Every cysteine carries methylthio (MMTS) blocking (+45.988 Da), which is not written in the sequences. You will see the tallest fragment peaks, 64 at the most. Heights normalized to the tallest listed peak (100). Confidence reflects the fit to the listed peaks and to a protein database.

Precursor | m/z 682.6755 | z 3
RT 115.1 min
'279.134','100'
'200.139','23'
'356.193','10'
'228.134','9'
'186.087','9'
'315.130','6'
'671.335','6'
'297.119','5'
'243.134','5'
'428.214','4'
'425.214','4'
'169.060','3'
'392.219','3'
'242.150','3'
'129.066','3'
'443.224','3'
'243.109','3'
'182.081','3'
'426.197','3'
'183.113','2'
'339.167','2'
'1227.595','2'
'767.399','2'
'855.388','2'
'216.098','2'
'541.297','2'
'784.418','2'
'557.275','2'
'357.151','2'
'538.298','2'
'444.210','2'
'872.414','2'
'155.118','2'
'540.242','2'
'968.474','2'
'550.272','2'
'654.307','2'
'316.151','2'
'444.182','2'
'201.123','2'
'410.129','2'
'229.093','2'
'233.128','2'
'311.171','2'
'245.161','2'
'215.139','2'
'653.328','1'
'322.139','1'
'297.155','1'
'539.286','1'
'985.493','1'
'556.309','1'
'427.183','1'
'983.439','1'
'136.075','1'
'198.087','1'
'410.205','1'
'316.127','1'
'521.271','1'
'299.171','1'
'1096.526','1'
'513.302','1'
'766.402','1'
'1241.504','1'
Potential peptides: {"NLQSLDLSNNQLEGQLPY": 0.99}
Precursor mass error: -0.9 ppm; Matched intensity: 86%; Bonds covered: 11 of 17; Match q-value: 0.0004; Measured neutral mass: 2045.005 Da; Order taken from the database: N1-L2, S8-N9, N10-Q11, L12-Q15
Fragment matches: 136.075 Imm-Y | 182.081 y(1)+ | 183.113 int SL-H2O | 186.087 int GQ | 198.087 int QS-H2O | 200.139 a(2)+ | 201.123 int SL | 215.139 int LE-CO | 216.098 int QS | 228.134 b(2)+ | 229.093 int NN | 242.150 int LQ | 243.109 int NQ | 243.134 int LE | 279.134 y(2)+ | 297.119 int EGQ-H2O | 299.171 int GQL | 315.130 int EGQ | 316.127 int SNN | 316.151 int SLD | 339.167 b(3)-NH3+ | 356.193 b(3)+ | 357.151 int NNQ | 392.219 y(3)+ | 425.214 b(4)-H2O+ | 426.197 b(4)-NH3+ | 428.214 int QLEG | 443.224 b(4)+ | 444.182 int SNNQ | 444.210 int QSLD | 538.298 b(5)-H2O+ | 539.286 b(5)-NH3+ | 556.309 b(5)+ | 653.328 b(6)-H2O+ | 654.307 b(6)-NH3+ | 671.335 b(6)+ | 766.402 b(7)-H2O+ | 767.399 b(7)-NH3+ | 784.418 b(7)+ | 968.474 b(9)-NH3+ | 985.493 b(9)+ | 1227.595 b(11)+

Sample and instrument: The sample was obtained from Marchantia polymorpha. The protein sample was treated with trypsin for digestion. Mass spectrometer: Orbitrap Exploris 480. Fragmentation method: HCD.